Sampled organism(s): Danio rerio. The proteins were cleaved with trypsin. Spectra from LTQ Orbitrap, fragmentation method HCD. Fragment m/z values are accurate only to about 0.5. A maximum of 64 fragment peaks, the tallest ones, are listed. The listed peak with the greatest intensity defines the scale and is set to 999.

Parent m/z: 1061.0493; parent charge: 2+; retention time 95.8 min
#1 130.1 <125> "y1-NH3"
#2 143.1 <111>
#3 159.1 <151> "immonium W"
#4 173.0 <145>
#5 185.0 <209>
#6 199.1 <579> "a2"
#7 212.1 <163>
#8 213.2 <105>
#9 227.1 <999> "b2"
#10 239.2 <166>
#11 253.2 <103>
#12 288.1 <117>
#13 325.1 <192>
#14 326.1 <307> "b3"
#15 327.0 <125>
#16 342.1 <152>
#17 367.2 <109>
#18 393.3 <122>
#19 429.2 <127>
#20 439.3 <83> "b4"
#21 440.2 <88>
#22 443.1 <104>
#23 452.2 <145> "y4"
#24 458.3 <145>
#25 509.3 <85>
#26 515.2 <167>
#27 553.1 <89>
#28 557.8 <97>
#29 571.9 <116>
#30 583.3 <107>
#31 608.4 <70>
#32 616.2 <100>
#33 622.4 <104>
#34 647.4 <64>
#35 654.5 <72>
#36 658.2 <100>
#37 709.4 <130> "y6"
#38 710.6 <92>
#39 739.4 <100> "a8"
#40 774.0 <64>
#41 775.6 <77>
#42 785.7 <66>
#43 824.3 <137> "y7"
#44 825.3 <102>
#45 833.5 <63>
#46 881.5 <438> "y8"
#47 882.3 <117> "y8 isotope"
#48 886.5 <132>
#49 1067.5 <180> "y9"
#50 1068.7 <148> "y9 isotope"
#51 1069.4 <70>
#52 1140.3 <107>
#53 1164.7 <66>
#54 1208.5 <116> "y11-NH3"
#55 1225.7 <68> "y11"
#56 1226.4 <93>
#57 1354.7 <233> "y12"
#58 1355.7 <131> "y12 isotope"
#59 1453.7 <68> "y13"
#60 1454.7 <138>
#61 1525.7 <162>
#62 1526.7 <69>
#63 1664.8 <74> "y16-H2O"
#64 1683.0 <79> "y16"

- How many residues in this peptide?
  20 residues long.

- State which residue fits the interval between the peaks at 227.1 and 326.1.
  Here the gap is 99.0, a match for valine (V) with its residue mass of 99.1.

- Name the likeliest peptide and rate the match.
  ILVLGTAVESAWGDEQSAFK, almost certain

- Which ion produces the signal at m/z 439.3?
  m/z: 439.3 | Ion: b4 | Description: the first 4 residues (ILVL), charge 1+

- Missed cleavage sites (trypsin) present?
  Missed sites: 0.

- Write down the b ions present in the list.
  b2, b3 and b4.